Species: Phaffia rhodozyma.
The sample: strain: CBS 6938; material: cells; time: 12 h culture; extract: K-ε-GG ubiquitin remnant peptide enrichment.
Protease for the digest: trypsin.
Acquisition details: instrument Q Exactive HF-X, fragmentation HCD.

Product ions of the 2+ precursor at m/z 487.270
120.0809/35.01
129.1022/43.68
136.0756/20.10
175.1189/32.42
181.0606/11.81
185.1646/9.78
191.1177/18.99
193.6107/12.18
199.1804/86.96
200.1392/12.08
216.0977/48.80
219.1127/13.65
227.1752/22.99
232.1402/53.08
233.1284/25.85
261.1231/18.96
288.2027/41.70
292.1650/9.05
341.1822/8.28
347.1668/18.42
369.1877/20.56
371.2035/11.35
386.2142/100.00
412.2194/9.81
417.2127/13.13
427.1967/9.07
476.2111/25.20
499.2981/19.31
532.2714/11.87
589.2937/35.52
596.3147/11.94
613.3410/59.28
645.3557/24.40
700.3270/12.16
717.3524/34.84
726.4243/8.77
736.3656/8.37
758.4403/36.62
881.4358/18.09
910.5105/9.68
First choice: SQLLEDLR, 99%
Theoretical neutral mass: 972.5240 Da; Share of listed intensity explained: 19%; Cleavages seen: 5 of 7; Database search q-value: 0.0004; From protein: Succinate dehydrogenase assembly factor 2, mitochondrial (A0A0F7SSN9); Observed mass: 972.525 Da; Order taken from the database: S1-Q2, E5-D6
Peak assignments:
216.0977 b2
288.2027 y2
758.4403 y6
175.1189 y1
645.3557 y5
532.2714 y4